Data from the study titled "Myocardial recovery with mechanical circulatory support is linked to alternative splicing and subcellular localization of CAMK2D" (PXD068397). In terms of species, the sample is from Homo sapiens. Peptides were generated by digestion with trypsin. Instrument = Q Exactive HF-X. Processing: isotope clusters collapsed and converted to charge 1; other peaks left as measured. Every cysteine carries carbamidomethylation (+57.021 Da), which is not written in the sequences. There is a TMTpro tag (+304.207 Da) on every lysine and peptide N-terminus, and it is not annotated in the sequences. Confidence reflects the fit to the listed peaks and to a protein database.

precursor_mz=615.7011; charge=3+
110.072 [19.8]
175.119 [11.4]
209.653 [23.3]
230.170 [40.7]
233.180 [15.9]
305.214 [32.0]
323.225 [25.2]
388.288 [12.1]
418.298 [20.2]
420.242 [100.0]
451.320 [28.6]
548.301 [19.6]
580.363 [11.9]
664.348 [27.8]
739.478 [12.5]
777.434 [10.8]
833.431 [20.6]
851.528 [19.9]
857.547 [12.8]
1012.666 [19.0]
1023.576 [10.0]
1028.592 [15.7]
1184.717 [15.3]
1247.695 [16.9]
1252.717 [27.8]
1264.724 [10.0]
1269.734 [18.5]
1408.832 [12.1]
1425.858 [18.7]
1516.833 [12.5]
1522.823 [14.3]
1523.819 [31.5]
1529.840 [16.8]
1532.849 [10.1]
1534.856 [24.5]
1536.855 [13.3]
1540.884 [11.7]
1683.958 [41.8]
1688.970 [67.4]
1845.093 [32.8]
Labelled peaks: 451.32 = y1+ | 580.36 = y2+ | 1012.67 = y3+ | 1184.72 = y5+ | 1425.86 = y7+ | 420.24 = b1+ | 548.30 = b2+ | 833.43 = b5+ | 1408.83 = y7-NH3+ | 1845.09 = precursor+ | 305.21 = intact tag
First choice: N(deam)QIGDKEK
Match confidence: very high, 98%
Other possibilities: none
Modifications: deamidation on N1
Elemental formula: C62[13C]21H140N14[15N]6O25
Mass error: -0.6 ppm
Protein match: Endoplasmic reticulum chaperone BiP (HSPA5, P11021)
Position in protein: 574-581
Taxon: Homo sapiens
Order not fixed by the main ion series: G4-D5